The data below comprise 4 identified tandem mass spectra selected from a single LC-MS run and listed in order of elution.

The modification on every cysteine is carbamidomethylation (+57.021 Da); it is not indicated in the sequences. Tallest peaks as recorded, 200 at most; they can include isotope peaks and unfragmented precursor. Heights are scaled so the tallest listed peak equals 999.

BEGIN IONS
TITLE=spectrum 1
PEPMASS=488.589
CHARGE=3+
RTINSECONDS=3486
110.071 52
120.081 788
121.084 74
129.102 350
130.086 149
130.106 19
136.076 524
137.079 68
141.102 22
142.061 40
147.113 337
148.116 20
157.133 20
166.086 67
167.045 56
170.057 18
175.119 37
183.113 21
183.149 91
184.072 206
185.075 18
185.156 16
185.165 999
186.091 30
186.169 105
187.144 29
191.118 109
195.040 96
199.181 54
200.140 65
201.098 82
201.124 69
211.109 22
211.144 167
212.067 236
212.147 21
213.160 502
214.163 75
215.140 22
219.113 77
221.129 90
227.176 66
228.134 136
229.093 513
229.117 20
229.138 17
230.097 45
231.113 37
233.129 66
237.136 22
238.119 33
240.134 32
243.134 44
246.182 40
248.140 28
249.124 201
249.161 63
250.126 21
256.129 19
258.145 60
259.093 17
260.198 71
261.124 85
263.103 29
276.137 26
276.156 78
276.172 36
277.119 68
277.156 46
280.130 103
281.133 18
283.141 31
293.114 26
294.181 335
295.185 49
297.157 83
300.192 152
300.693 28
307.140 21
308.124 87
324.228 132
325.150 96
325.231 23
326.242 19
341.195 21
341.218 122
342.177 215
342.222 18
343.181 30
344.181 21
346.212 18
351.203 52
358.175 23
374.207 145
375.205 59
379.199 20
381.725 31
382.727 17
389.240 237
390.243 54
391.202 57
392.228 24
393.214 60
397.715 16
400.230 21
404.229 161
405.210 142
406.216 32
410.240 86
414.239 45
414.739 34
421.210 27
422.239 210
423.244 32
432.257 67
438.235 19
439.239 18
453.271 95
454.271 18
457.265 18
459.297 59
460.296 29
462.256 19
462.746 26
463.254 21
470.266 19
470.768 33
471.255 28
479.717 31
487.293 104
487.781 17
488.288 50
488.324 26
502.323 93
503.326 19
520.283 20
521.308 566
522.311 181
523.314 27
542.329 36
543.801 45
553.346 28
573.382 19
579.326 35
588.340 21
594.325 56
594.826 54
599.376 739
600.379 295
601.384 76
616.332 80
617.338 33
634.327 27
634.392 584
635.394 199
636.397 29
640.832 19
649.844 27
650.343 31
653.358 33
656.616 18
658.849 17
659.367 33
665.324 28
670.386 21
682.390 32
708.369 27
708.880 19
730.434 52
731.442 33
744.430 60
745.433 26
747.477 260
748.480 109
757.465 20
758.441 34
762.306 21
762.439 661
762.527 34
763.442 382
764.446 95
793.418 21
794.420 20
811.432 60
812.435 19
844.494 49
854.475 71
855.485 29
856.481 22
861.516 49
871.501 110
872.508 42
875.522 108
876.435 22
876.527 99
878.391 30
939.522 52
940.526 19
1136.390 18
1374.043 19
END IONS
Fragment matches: y1 = 147.113; y2 = 246.182; y5 = 553.346; y6 = 682.390; y7 = 811.432; y8 = 939.522; y8²⁺ = 470.266; y9²⁺ = 543.801; y10²⁺ = 594.325; y11²⁺ = 658.849; b2 = 277.119; y1-H2O = 129.102; y1-NH3 = 130.086; y7-H2O = 793.418; y11-H2O²⁺ = 649.844; a2 = 249.124; imm(H) = 110.071; imm(F) = 120.081; imm(F) M+1 = 121.084; y1-H2O M+1 = 130.106; y1 M+1 = 148.116; a2 M+1 = 250.126; y10²⁺ M+1 = 594.826; y11-H2O²⁺ M+1 = 650.343; y7-H2O M+1 = 794.420; y7 M+1 = 812.435; y8 M+1 = 940.526
Likeliest peptide: FETFKEEGHLVK
Assignment confidence: high
Calculated monoisotopic mass: 1462.7456 Da; Explained intensity: 15%; Bonds covered: 9 of 11; Neutral mass: 1462.745 Da; Cleavage: one end was not made by the enzyme

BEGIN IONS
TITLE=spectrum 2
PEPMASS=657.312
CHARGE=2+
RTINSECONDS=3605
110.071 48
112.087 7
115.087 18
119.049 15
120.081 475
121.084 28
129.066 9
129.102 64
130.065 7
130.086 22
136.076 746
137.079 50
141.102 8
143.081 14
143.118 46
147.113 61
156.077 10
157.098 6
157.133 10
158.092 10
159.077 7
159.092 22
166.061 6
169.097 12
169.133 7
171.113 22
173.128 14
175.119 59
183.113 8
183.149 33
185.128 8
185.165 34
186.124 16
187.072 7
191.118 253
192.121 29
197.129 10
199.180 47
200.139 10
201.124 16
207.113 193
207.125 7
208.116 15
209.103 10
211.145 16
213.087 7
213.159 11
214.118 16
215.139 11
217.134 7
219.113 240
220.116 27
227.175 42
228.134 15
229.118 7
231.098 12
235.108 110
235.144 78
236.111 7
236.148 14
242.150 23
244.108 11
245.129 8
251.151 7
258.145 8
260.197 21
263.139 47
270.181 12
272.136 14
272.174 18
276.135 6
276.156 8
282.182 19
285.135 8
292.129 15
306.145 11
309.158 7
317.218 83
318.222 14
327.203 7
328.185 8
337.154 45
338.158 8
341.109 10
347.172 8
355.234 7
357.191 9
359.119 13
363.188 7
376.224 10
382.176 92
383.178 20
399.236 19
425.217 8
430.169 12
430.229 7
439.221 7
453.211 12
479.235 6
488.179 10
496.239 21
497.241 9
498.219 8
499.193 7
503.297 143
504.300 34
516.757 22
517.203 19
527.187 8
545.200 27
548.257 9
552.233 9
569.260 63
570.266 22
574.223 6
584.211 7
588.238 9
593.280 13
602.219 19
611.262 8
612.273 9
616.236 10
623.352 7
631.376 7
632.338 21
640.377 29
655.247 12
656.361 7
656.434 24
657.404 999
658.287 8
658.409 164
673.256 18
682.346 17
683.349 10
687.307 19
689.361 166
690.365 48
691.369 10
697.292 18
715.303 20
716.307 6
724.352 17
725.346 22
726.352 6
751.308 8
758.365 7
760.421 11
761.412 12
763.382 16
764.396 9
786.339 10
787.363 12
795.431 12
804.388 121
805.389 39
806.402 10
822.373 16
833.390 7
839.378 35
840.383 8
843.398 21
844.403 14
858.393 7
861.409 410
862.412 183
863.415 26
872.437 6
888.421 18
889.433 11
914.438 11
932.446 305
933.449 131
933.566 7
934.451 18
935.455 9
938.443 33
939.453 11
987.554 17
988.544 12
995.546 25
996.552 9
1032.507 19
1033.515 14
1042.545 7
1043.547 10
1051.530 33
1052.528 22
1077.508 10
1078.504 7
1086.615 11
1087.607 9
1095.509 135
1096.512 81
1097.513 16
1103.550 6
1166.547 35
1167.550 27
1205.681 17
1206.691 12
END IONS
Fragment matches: y1 = 147.113; y2 = 260.197; y3 = 317.218; y4 = 503.297; y5 = 632.338; y6 = 689.361; y7 = 804.388; y8 = 861.409; y9 = 932.446; y10 = 1095.509; y10²⁺ = 548.257; y11 = 1166.547; b2 = 219.113; b3 = 382.176; b4 = 453.211; y1-H2O = 129.102; y1-NH3 = 130.086; y7-NH3 = 787.363; y8-H2O = 843.398; y9-H2O = 914.438; y10-H2O = 1077.508; a2 = 191.118; a4 = 425.217; internal AG = 129.066; internal GL-CO = 143.118; internal GE-CO = 159.077; internal GL = 171.113; internal GE = 187.072; internal AY-CO = 207.113; internal AY = 235.108; internal WG = 244.108; internal YAG = 292.129; internal AYA = 306.145; internal WGL = 357.191; internal GN(deam)GE = 359.119; internal GEWG = 430.169; internal N(deam)GEW = 488.179; imm(F) = 120.081; imm(Y) = 136.076; imm(W) = 159.092; imm(F) M+1 = 121.084; imm(Y) M+1 = 137.079; a2 M+1 = 192.121; internal AY-CO M+1 = 208.116; b2 M+1 = 220.116; internal AY M+1 = 236.111; y3 M+1 = 318.222; b3 M+1 = 383.178; y4 M+1 = 504.300; y6 M+1 = 690.365; y6 M+2 = 691.369; y7 M+1 = 805.389; y8-H2O M+1 = 844.403; y8 M+1 = 862.412; y8 M+2 = 863.415; y9 M+1 = 933.449; y9 M+2 = 934.451; y9 M+3 = 935.455; y10-H2O M+1 = 1078.504; y10 M+1 = 1096.512; y10 M+2 = 1097.513; y11 M+1 = 1167.550
Likeliest peptide: FAYAGN(deam)GEWGLK
Assignment confidence: very high
Calculated monoisotopic mass: 1312.6088 Da; Explained intensity: 60%; Bonds covered: 11 of 11; Neutral mass: 1312.609 Da

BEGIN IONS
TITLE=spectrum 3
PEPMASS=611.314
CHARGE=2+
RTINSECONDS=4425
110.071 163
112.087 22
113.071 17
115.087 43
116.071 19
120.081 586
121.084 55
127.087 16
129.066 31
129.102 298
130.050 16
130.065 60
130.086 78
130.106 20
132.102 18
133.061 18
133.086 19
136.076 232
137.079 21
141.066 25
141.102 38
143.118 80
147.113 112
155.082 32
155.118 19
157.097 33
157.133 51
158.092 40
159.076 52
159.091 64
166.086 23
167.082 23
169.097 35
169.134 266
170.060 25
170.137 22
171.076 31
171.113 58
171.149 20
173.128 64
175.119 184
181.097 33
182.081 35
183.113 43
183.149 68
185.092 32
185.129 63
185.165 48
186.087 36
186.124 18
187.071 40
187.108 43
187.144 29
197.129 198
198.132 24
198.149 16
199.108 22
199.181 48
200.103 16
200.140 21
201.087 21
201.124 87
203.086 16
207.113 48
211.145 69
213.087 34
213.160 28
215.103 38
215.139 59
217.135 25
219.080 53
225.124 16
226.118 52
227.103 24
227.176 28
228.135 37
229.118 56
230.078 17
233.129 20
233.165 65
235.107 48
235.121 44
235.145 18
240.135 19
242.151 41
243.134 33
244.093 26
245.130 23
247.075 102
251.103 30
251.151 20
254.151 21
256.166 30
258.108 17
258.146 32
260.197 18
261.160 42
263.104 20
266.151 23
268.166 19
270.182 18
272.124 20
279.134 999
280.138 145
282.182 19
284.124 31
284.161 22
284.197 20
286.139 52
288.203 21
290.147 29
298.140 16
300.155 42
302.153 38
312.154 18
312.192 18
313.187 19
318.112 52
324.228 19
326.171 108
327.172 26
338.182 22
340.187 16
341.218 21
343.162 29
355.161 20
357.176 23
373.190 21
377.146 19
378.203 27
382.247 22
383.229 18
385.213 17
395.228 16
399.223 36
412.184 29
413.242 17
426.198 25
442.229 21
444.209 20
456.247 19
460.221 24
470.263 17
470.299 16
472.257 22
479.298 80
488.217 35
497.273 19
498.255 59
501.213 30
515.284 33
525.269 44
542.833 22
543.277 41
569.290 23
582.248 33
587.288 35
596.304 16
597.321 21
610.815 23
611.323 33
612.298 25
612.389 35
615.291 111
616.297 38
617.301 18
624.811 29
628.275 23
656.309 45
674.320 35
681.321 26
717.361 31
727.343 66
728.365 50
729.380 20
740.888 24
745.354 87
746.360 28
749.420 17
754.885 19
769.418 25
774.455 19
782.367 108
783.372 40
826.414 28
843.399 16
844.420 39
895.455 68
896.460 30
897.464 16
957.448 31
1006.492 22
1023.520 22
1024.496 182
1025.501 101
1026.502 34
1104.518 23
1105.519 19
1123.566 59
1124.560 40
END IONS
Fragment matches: y1 = 182.081; y2 = 279.134; y3 = 378.203; b2 = 159.076; b3 = 258.146; b6 = 543.277; b7 = 674.320; b8 = 745.354; b9 = 844.420; b2-H2O = 141.066; b3-H2O = 240.135; b4-H2O = 355.161; b5-H2O = 412.184; b6-H2O = 525.269; b7-H2O = 656.309; b8-H2O = 727.343; b9-H2O = 826.414; a6 = 515.284; a8 = 717.361; internal AVV = 270.182; internal GVD = 272.124; internal DGL = 286.139; internal GLM = 302.153; internal GLMA = 373.190; imm(Y) = 136.076; imm(Y) M+1 = 137.079; y2 M+1 = 280.138; b8 M+1 = 746.360
Likeliest peptide: TGVDGLMAVVPY
Assignment confidence: very high
Calculated monoisotopic mass: 1220.6111 Da; Explained intensity: 23%; Bonds covered: 8 of 11; Neutral mass: 1220.613 Da; Cleavage: one end was not made by the enzyme

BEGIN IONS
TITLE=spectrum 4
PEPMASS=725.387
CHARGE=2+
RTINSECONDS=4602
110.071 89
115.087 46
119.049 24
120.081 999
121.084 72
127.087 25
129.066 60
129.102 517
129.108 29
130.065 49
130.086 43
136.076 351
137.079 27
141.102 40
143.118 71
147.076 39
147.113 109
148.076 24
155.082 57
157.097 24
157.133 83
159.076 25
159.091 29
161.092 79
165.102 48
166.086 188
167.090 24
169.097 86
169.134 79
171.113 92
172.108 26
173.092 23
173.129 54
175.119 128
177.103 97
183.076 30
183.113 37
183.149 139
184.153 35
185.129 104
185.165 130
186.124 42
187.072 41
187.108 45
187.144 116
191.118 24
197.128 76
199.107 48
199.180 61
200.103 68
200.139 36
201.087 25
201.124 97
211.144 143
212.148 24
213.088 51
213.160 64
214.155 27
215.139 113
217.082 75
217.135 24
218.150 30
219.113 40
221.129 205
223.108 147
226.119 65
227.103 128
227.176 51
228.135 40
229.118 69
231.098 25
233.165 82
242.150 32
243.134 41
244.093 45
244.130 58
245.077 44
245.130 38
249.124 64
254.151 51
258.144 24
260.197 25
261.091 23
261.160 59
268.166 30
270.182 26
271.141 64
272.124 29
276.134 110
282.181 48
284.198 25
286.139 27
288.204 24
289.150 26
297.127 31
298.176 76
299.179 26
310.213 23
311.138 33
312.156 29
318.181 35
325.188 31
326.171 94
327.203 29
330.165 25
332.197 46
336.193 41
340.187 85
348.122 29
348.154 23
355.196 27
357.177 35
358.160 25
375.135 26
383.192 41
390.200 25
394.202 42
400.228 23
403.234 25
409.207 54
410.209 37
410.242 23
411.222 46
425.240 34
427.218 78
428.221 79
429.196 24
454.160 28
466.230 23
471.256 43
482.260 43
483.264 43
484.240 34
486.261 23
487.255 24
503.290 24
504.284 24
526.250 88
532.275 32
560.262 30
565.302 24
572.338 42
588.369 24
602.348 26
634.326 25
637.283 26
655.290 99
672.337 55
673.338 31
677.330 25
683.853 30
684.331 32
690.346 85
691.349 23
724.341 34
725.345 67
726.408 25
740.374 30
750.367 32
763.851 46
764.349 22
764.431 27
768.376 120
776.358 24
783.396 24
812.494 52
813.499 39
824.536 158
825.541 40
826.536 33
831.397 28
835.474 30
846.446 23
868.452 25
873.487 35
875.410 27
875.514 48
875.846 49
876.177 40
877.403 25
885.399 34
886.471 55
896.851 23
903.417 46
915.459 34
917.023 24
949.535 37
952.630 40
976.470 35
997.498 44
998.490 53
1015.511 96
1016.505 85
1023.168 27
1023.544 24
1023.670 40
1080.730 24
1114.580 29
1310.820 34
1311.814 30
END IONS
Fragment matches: y1 = 166.086; y2 = 223.108; y3 = 336.193; b2 = 185.129; b3 = 332.197; b4 = 403.234; b5 = 532.275; b7 = 690.346; b9 = 886.471; b10 = 1015.511; b11 = 1114.580; y1-H2O = 148.076; y3-H2O = 318.181; b7-H2O = 672.337; b9-H2O = 868.452; b10-H2O = 997.498; a2 = 157.133; a5 = 504.284; internal GPV = 254.151; internal VIG = 270.182; internal PVE = 326.171; internal FAE = 348.154; internal TGPV = 355.196; internal GPVE = 383.192; internal PVEV = 425.240; imm(F) = 120.081; imm(F) M+1 = 121.084; y1 M+1 = 167.090; b7-H2O M+1 = 673.338; b7 M+1 = 691.349
Likeliest peptide: LAFAETGPVEVIGF
Assignment confidence: high
Calculated monoisotopic mass: 1448.7551 Da; Explained intensity: 23%; Bonds covered: 10 of 13; Neutral mass: 1448.759 Da; Cleavage: one end was not made by the enzyme

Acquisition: Proteolytic enzyme: trypsin. Run on Orbitrap Exploris 480, fragmented with HCD.